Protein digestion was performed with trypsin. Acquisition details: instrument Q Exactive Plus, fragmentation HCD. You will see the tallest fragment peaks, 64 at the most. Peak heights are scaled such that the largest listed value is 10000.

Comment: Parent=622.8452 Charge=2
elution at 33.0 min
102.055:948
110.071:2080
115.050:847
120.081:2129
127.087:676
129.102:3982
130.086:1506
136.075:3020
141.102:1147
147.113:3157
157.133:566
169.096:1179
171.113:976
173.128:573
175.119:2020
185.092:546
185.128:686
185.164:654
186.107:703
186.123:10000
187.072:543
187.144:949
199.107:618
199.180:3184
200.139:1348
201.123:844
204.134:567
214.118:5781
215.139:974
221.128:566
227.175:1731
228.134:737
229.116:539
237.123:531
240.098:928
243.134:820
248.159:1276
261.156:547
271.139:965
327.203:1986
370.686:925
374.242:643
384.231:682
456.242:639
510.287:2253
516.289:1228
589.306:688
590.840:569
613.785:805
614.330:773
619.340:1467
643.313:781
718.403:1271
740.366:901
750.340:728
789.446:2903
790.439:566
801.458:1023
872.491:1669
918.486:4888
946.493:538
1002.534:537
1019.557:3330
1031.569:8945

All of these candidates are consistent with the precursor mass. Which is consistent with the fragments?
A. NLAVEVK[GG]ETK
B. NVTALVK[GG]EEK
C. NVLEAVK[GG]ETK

C, that is, NVLEAVK[GG]ETK. Matched fragment ions of the b and y series: 5 for A, 4 for B and 11 for C.

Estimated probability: 99%
Assigned peaks:
102.055: imm. E
129.102: y1-H2O
130.086: y1-NH3
147.113: y1
171.113: int(AV)
186.123: a2
214.118: b2
215.139: int(LE-CO)
243.134: int(LE)
248.159: y2
327.203: b3
456.242: b4
516.289: y8++
614.330: p-NH3++
619.340: y4
718.403: y5
789.446: y6
918.486: y7
1031.569: y8